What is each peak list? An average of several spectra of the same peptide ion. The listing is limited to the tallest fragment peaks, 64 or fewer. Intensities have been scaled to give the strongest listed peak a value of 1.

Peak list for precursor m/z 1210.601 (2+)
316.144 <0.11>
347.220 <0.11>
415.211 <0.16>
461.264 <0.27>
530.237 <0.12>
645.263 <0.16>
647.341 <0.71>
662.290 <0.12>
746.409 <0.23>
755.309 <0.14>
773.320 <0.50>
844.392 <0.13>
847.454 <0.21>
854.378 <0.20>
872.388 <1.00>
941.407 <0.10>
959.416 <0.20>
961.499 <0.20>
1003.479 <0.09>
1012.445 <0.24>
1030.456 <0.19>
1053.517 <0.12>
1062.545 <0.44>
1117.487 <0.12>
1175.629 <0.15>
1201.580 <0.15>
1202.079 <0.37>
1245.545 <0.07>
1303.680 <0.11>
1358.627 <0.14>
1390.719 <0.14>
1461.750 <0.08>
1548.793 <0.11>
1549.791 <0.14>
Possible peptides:
#1 DSLVDDQVSASQITNTVWNSLK: 99%
Molecular formula: C103H166N28O39
Bonds covered: 17 of 21
Residues whose order the peaks leave open: D1-L3, S20-K22
Ion assignments: 316.144 (b(3)), 347.220 (y(3)), 415.211 (b(4)), 461.264 (y(4)), 530.237 (b(5)), 645.263 (b(6)), 647.341 (y(5)), 746.409 (y(6)), 755.309 (b(7)-H2O), 773.320 (b(7)), 844.392 (a(8)), 847.454 (y(7)), 854.378 (b(8)-H2O), 872.388 (b(8)), 941.407 (b(9)-H2O), 959.416 (b(9)), 961.499 (y(8)), 1003.479 (y(18)++), 1012.445 (b(10)-H2O), 1030.456 (b(10)), 1062.545 (y(9)), 1117.487 (b(11)), 1175.629 (y(10)), 1201.580 (p-H2O++), 1202.079 (p-NH3++), 1245.545 (b(12)), 1303.680 (y(11)), 1358.627 (b(13)), 1390.719 (y(12)), 1461.750 (y(13)), 1548.793 (y(14)), 1549.791 (y(14) isotope)

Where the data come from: Sample species: Zea mays. Fragmentation: CID.